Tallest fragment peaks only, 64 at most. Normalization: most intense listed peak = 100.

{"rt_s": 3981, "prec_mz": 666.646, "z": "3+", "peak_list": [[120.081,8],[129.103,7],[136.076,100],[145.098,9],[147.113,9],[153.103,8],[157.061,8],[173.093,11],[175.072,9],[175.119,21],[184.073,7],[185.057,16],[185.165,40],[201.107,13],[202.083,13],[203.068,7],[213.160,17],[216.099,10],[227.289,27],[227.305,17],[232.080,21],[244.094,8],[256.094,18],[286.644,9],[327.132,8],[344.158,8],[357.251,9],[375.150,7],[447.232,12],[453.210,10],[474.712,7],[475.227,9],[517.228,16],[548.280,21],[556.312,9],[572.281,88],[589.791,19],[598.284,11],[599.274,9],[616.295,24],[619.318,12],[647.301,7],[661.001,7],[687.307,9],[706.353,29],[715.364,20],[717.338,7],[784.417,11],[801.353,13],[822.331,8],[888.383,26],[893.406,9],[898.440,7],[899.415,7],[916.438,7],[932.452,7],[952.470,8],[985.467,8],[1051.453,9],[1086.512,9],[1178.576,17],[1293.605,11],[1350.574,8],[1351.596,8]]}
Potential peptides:
1) VLSQQIDYYSNDPNADR (prob. 99%)
Bonds covered: 10 of 16
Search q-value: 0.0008
Protein: Vesicle-associated membrane protein 711 (VAMP711, O49377)
Residues: 110-126
Taxon: Arabidopsis thaliana
Precursor neutral mass: 1996.916 Da
Peak annotations: immonium Y (136.08); y(1) (175.12); internal SN-H2O (184.07); a(2) (185.17); internal SN (202.08); b(2) (213.16); internal SQ (216.10); y(5)++ (286.64); internal YY (327.13); y(6)++ (344.16); y(4) (475.23); b(5) (556.31); y(5) (572.28); y(6) (687.31); b(7) (784.42); y(7) (801.35); y(8) (888.38); y(9) (1051.45); b(11)-H2O (1293.61)

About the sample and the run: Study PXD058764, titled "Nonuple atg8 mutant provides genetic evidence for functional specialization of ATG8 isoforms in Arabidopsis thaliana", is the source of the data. The sample was obtained from Arabidopsis thaliana. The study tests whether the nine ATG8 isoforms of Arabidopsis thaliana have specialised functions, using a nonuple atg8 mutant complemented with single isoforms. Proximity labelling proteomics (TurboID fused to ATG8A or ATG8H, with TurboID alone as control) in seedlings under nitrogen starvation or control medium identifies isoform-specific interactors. Recorded for this sample: strain: Col-0; material: seedlings, 7-day-old; extract: streptavidin pull-down of biotinylated proteins, on-bead trypsin digest. The proteins were cleaved with trypsin. The fragmentation method was HCD, and the measurements were made on Orbitrap Exploris 480.